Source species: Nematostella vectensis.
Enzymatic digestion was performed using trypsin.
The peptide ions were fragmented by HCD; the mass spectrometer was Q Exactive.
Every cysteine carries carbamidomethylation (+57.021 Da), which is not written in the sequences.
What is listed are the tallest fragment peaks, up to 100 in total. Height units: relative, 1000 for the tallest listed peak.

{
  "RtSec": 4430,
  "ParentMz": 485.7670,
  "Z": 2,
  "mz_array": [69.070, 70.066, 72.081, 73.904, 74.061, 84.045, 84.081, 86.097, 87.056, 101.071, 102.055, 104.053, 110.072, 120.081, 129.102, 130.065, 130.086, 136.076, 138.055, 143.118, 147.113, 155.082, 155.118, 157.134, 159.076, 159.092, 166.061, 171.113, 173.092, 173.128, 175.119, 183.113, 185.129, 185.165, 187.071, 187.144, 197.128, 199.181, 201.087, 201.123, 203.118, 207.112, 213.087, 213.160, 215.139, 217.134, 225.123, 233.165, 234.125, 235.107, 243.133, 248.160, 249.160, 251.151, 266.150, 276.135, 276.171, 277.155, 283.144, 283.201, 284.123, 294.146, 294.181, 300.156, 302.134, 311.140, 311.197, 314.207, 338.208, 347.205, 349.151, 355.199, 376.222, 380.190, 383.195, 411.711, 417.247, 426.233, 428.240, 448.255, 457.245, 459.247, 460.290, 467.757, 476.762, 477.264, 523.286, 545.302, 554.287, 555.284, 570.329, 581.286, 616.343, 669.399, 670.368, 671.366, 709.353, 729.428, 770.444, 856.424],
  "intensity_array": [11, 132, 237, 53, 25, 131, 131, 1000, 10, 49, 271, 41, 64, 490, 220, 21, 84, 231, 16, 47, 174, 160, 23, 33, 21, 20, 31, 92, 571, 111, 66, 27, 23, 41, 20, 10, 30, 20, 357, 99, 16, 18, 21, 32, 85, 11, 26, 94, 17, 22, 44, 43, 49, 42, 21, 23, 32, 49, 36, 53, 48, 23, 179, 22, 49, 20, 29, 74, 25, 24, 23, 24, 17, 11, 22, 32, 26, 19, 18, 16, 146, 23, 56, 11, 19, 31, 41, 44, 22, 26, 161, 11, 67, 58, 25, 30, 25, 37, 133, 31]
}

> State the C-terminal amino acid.
Lysine, K.

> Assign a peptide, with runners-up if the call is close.
1) AETVLYFK [very strong]

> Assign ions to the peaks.
86.097 [immonium L/I], 173.092 [a2+], 120.081 [immonium F], 201.087 [b2+], 102.055 [immonium E], 72.081 [immonium V], 136.076 [immonium Y], 129.102 [y1-H2O+], 294.181 [y2+], 147.113 [y1+], 570.329 [y4+], 457.245 [y3+], 770.444 [y6+], 84.045 [immonium E-H2O], 84.081 [immonium K-NH3], 173.128 [internal TV-CO], 201.123 [internal TV], 130.086 [y1-NH3+], 314.207 [internal TVL], 669.399 [y5+], 277.155 [y2-NH3+], 302.134 [b3+], 284.123 [b3-H2O+], 185.165 [internal VL-CO], 283.144 [internal YF-CO], 213.160 [internal VL], 276.171 [y2-H2O+], 183.113 [internal TV-H2O], 74.061 [immonium T], 383.195 [b4-H2O+], 311.140 [internal YF], 476.762 [p-H2O++], 376.222 [internal VLY]

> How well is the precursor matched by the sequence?
We calculate m/z 485.7658, so the error is +2.4 ppm.

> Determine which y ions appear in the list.
y1, y2, y3, y4, y5 and y6.

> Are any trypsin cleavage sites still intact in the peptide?
The peptide contains none.